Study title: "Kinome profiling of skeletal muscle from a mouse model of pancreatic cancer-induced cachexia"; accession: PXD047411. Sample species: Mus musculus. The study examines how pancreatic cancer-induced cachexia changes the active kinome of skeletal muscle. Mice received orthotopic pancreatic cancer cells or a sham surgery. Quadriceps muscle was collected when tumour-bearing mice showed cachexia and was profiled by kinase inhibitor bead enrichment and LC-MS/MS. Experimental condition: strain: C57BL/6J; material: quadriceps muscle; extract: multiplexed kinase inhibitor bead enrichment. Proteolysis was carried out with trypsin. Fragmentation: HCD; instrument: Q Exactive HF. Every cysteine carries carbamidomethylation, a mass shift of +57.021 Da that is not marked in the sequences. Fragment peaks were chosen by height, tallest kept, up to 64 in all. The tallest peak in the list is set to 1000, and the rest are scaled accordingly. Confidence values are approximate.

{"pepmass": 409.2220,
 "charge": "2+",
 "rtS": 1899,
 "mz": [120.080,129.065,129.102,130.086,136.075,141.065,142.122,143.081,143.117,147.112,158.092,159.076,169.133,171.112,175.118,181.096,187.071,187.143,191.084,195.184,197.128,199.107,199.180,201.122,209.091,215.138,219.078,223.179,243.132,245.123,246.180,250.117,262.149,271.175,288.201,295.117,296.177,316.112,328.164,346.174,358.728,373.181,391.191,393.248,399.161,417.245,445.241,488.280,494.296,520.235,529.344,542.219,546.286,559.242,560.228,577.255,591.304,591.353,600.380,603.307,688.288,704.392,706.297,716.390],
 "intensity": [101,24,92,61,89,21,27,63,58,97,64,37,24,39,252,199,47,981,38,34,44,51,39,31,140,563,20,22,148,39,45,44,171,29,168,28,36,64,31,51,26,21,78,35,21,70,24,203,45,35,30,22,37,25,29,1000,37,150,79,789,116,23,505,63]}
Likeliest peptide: TLDAEIR
Confidence in the match: very strong, 99%
PTMs: none; Formula: C34H60N10O13; Bonds covered: 6 of 6; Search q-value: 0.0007; Observed mass: 816.429 Da; Peptide ends: one end was not made by the enzyme
Identified fragments: 158.09: y1-NH3, 159.08: DA-CO internal, 175.12: y1, 187.07: DA internal, 187.14: a2, 197.13: b2-H2O, 215.14: b2, 243.13: EI internal, 271.18: y2-NH3, 288.20: y2, 316.11: DAE internal, 417.25: y3, 488.28: y4, 603.31: y5, 716.39: y6